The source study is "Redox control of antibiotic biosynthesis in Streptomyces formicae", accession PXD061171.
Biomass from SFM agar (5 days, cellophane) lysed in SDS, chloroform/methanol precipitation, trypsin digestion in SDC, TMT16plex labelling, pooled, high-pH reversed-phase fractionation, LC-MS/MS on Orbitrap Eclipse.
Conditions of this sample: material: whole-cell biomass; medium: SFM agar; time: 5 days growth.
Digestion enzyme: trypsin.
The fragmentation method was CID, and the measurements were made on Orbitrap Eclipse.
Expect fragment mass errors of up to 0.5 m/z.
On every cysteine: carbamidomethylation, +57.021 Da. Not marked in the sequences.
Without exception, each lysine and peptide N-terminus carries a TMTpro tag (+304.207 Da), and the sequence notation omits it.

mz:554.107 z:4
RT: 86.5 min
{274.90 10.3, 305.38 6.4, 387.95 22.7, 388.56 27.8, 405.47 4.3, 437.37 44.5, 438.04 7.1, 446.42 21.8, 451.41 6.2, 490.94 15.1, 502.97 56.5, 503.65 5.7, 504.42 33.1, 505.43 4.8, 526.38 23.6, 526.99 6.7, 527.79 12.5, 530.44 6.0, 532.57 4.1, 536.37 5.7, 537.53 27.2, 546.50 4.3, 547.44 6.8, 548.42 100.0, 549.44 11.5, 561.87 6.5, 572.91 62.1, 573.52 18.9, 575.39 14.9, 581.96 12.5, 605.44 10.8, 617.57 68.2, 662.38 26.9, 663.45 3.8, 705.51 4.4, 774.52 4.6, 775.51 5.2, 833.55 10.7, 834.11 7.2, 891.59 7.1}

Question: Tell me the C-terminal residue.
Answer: Lysine [K].

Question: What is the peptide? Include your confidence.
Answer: SSLISVLSAAKPK
Certainty: almost certain

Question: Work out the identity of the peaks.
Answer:
y(2) 548.42
b(10)²⁺ 617.57
b(9)-H2O²⁺ 572.91
b(7)²⁺ 502.97
b(6)-H2O²⁺ 437.37
b(8)-H2O²⁺ 537.53
y(7)²⁺ 662.38
y(4)²⁺ 526.38
b(6)²⁺ 446.42
y(3)²⁺ 490.94
b(9)²⁺ 581.96
y(2) 13C 549.44
y(6)²⁺ 605.44
b(11)²⁺ 833.55
y(2)²⁺ 274.90
b(6) 891.59
y(5)²⁺ 561.87
y(2)-H2O 530.44
b(5)-H2O 774.52
b(4) 705.51
b(8)²⁺ 546.50

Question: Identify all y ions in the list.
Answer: y2, y3, y4, y5, y6 and y7.

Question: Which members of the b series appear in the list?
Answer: b4, b6, b7, b8, b9, b10 and b11.

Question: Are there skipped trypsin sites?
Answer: No site was missed.